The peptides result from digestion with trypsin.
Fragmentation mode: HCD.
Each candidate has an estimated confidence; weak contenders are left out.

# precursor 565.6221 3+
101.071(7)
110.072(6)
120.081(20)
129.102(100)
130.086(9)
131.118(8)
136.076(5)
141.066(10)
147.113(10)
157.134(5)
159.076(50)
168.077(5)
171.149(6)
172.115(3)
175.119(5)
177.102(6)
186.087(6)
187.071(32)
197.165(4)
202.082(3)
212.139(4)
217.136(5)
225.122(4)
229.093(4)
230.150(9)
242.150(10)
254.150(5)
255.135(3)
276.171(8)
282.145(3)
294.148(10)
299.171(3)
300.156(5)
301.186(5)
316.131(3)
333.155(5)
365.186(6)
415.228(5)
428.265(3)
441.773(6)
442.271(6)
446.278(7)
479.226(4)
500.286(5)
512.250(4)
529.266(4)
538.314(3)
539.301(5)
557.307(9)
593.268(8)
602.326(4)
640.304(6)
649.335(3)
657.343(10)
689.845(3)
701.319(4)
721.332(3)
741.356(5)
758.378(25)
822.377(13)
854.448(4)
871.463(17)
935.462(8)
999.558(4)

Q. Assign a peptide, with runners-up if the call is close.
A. DALQGFKITQNNAM[+15.9949]K (0.99)

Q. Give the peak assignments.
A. {"y1+": 147.113, "y2+": 294.148, "y3+": 365.186, "y4+": 479.226, "y5+": 593.268, "y6+": 721.332, "y7+": 822.377, "y8+": 935.462, "b2+": 187.071, "b3+": 300.156, "y1-H2O+": 129.102, "y1-NH3+": 130.086, "y2-CH4SO+": 230.150, "y3-CH4SO+": 301.186, "y4-CH4SO+": 415.228, "y7-CH4SO+": 758.378, "y8-CH4SO+": 871.463, "y9-CH4SO+": 999.558, "y12-NH3++": 689.845, "b3-H2O+": 282.145, "a2+": 159.076, "int LQG": 299.171, "int QGF": 333.155, "int GFKI": 446.278, "immonium Q": 101.071, "immonium F": 120.081}

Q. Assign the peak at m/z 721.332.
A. That peak, m/z 721.332, is y6+: the last 6 residues (QNNAMK), charge 1+.

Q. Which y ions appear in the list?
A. y1, y2, y3, y4, y5, y6, y7 and y8.